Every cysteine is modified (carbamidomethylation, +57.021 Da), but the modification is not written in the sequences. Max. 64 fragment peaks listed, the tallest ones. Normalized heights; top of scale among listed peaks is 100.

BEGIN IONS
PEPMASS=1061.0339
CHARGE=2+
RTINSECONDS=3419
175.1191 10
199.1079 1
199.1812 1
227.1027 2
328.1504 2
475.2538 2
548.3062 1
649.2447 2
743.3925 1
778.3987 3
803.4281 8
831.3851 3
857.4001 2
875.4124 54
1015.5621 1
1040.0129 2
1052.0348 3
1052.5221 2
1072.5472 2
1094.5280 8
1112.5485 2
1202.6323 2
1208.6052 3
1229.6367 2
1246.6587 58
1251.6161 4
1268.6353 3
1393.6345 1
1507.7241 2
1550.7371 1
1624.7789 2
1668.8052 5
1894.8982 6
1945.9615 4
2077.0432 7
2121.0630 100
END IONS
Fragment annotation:
- y1 +R, 175.12
- y10, 1246.66
- y16, 1894.90
- b4, 475.25
- b8, 875.41
- y10-NH3, 1229.64
- b8-H2O, 857.40
- a2, 199.18
- precursor-H2O++, 1052.03
- precursor-NH3++, 1052.52
- precursor, 2121.06
- TP internal, 199.11
- PE(na)TPSD internal, 649.24
- PFAIWQ internal, 743.39
ID: LLPETPSDPFAIWQITDR and a sodium ion in place of a proton (+21.982 Da), position not fixed by the fragments (low, 40%) / anything else (low, 60%)

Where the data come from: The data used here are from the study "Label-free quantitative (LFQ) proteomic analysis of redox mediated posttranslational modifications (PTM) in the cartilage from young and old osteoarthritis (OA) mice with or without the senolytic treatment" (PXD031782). Sample organism: Mus musculus. The sample: strain: C57BL/6; material: knee joint cartilage; health: osteoarthritis (anterior cruciate ligament transection). Peptides were produced with trypsin as the protease. Run on Q Exactive HF.